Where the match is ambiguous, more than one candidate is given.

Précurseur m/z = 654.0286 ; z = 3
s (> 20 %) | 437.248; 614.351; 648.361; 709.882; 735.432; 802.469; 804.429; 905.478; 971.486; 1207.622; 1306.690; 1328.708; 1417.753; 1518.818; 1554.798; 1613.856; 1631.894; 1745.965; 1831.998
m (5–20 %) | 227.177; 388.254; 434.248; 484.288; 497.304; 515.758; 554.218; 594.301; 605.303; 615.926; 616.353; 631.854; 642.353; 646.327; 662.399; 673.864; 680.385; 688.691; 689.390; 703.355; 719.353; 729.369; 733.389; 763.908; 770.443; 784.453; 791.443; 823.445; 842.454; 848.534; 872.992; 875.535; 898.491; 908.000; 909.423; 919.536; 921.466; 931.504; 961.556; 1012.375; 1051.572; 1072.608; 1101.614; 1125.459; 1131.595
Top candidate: QSLLTPLHVEIDPEIQK
Confidence in the match: 99%
Chemical formula: C88H146N22O28 | Monoisotopic mass: 1959.0677 Da | Share of listed intensity explained: 53% | Bond coverage: 11 of 16 | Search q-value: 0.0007 | Source protein: Keratin, type II cytoskeletal 4 (KRT4, P19013) | Location: 116-132 | Measured neutral mass: 1959.064 Da | Specificity: one end was not made by the enzyme
Fragment assignments:
388.254 y3
437.248 b8-NH3^2
614.351 y5
616.353 b11^2
648.361 parent-NH3^3
673.864 b12^2
689.390 int(PLHVEI)
729.369 y6
735.432 b7-H2O
842.454 y7
872.992 y15^2
898.491 b16-H2O^2
908.000 y16-NH3^2
971.486 y8
1207.622 y10
1328.708 b12-H2O
1417.753 y12
1518.818 y13
1554.798 b14-H2O
1613.856 y14-H2O
1631.894 y14
1831.998 y16

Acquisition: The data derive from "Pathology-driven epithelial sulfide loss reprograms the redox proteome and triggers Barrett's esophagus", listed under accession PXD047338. Sample species: Homo sapiens. Sample details: material: esophageal biopsy. Protease used: trypsin. The peptides were measured on timsTOF Pro 2.